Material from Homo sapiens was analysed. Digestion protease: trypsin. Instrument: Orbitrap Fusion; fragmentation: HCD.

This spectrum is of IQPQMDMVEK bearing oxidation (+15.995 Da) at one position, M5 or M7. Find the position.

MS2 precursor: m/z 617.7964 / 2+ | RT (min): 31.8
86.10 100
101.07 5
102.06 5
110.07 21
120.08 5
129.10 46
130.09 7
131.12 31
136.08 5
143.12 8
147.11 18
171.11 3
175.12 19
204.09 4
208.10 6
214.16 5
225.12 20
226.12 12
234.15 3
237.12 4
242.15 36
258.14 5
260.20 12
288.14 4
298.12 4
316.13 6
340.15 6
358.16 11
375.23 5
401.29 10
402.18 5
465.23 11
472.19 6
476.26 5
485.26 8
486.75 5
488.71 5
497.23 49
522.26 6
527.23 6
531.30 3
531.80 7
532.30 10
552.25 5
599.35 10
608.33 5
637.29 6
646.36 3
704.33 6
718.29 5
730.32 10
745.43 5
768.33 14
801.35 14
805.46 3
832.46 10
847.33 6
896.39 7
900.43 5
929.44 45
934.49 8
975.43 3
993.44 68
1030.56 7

A modification at M7 accounts for y4+ at 522.26 and y5+ at 637.29, whereas one at M5 does not. Localized to M7: IQPQMDM[Oxidation]VEK.

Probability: 99%
Fragment matches: 86.10 = Imm-L/I; 101.07 = Imm-Q; 102.06 = Imm-E; 129.10 = y1-H2O+; 130.09 = y1-NH3+; 147.11 = y1+; 214.16 = a2+; 225.12 = b2-NH3+; 226.12 = int QP; 242.15 = b2+; 258.14 = y2-H2O+; 375.23 = y3+; 465.23 = y8-CH4SO++; 472.19 = int PQMD; 488.71 = y8-NH3++; 497.23 = y8++; 522.26 = y4+; 552.25 = y9-H2O++; 637.29 = y5+; 704.33 = y6-CH4SO+; 718.29 = int PQMDM[Oxidation]V; 768.33 = y6+; 896.39 = y7+; 929.44 = y8-CH4SO+; 975.43 = y8-H2O+; 993.44 = y8+